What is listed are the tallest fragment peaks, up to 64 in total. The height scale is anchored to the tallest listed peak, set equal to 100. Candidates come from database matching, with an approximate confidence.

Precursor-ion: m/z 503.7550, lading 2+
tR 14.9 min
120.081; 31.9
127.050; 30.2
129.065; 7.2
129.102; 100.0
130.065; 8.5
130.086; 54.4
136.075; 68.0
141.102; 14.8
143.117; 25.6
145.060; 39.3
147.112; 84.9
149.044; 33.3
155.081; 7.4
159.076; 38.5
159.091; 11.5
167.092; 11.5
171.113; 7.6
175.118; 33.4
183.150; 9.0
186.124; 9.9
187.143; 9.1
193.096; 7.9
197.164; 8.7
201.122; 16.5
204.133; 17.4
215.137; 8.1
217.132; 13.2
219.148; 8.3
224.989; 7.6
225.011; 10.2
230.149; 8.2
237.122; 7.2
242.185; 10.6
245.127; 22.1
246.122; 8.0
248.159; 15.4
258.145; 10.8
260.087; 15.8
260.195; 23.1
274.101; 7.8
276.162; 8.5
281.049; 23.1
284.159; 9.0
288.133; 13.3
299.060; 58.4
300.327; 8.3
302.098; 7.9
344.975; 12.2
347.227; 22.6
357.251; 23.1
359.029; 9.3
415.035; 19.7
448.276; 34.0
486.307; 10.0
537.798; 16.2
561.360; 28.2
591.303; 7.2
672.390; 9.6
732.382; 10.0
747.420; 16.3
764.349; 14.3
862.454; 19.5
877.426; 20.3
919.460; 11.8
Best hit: SGDE(cam)LTSLK
Reliability: good
Calculated monoisotopic mass: 1005.4979 Da
Mass error: -2.4 ppm
Intensity explained: 38%
Cleavages seen: 8 of 8
Precursor neutral mass: 1005.495 Da
Residues the ladder does not order: none
Peak labels:
147.112: y1
260.195: y2
347.227: y3
448.276: y4
561.360: y5
747.420: y6
862.454: y7
919.460: y8
145.060: b2
260.087: b3
129.102: y1-18
130.086: y1-17
242.185: y2-18
127.050: b2-18

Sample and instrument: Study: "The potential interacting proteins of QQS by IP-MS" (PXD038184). Sample origin: Arabidopsis thaliana. Sample conditions: material: anthers; time: flower stage 12-15; extract: immunoprecipitate. The sample was digested using trypsin. MS instrument: LTQ | fragmentation: HCD.